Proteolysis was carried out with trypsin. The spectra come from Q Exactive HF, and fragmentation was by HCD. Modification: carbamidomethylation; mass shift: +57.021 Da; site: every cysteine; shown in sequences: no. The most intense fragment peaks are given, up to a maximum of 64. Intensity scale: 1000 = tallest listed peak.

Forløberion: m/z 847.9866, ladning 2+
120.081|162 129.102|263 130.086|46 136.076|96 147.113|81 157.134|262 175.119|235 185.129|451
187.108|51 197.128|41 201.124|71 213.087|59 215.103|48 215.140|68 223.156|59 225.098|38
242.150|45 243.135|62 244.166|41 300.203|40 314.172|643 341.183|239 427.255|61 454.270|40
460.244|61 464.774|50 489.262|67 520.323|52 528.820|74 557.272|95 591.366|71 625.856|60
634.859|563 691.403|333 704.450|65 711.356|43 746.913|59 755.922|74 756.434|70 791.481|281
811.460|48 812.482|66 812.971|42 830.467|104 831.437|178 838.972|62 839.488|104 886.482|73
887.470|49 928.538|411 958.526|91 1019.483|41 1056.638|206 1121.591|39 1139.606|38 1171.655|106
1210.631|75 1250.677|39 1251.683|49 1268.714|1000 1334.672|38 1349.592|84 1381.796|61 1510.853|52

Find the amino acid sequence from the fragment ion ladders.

With m/z 847.9866 and charge 2+, the precursor has a neutral mass of 1693.959 Da.

y ladder (C-terminus first), start = water + proton (19.018):
y1 175.119: +156.101 = R
y? 520.323: +345.204 = unidentified residues
y? 591.366: +71.043 = A
y? 704.450: +113.084 = L/I
y? 791.481: +87.031 = S
y? 928.538: +137.057 = H
y? 1056.638: +128.100 = K
y? 1171.655: +115.017 = D
y? 1268.714: +97.059 = P
y? 1381.796: +113.082 = L/I
y? 1510.853: +129.057 = E
Remainder from the last y ion to MH+: 184.11 = a gap that could be A + L/I

The b series is read from the N-terminus and starts from a proton (1.007):
b2 185.129: +184.122 = a gap that could be A + L/I
b3 314.172: +129.043 = E
b4 427.255: +113.083 = L/I

So far the sequence reads <184.122>ELPDKHSLA<345.204>R, with masses in place of the unread parts. Each L may be isoleucine.

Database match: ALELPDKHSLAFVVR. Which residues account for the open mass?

184.122: AL, 184.121 by calculation
345.204: FVV, 345.205 by calculation
Its calculated mass is 1693.952 Da, and the precursor gives 1693.959.

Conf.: 0.99
Fragment ions: {"y1": 175.119, "y4": 520.323, "y5": 591.366, "y6": 704.450, "y7": 791.481, "y8": 928.538, "y8^2": 464.774, "y9": 1056.638, "y9^2": 528.820, "y10": 1171.655, "y11": 1268.714, "y11^2": 634.859, "y12": 1381.796, "y12^2": 691.403, "y13": 1510.853, "y13^2": 755.922, "b2": 185.129, "b3": 314.172, "b4": 427.255, "y11-NH3": 1251.683, "y11-H2O^2": 625.856, "y13-H2O^2": 746.913, "b8-H2O": 886.482, "b8-NH3": 887.470, "a2": 157.134, "parent-H2O^2": 838.972, "internal SL": 201.124, "internal PD": 213.087, "internal LE-CO": 215.140, "internal HS": 225.098, "internal LE": 243.135, "internal PDK": 341.183, "internal LPDK": 454.270, "imm. F": 120.081}